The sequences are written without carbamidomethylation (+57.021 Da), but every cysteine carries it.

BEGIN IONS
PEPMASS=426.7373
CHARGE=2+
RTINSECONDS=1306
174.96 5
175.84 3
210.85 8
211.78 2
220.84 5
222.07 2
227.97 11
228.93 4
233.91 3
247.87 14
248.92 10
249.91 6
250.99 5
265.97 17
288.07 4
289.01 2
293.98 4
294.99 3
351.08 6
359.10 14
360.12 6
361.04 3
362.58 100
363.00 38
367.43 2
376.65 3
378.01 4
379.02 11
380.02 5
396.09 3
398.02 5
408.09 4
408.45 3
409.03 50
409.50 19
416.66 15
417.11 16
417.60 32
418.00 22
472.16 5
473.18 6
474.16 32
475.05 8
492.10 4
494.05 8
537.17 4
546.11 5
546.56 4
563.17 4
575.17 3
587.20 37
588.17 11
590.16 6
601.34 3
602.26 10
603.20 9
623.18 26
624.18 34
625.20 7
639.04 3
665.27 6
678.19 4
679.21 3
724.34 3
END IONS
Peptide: GAHLDAIR - 99%
Mods: none
Chemical formula: C36H61N13O11
Calculated monoisotopic mass: 851.4613 Da
Mass error: -1.5 ppm
Share of listed intensity explained: 43%
Bond coverage: 6 of 7
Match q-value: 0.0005
Observed mass: 851.460 Da
Order not fixed by the main ion series: G1-A2
Peak annotations: 362.58 is y6 2+ | 587.20 is y5 | 417.60 is parent-H2O 2+ | 474.16 is y4 | 265.97 is b3 | 359.10 is y3 | 247.87 is b3-H2O or b5 2+ | 588.17 is y5 iso1 | 379.02 is b4 | 475.05 is y4 iso1 | 494.05 is b5 | 351.08 is a4 | 174.96 is y1 | 678.19 is b7 | 288.07 is y2 | 537.17 is a6 | 724.34 is y6

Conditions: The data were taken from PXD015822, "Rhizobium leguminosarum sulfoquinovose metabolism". Sample organism: Rhizobium cf. leguminosarum. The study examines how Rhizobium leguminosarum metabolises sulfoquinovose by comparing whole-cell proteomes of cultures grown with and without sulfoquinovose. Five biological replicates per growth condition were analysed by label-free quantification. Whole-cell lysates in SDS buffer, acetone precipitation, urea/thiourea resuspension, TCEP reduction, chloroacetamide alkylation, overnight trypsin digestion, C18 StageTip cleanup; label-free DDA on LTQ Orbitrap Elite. Sample details: material: whole cell lysate; treatment: sulfoquinovose. The enzyme used for digestion was trypsin. Instrument = LTQ Orbitrap Elite; fragmentation = CID. MS2 resolution: low (0.5 m/z tolerance).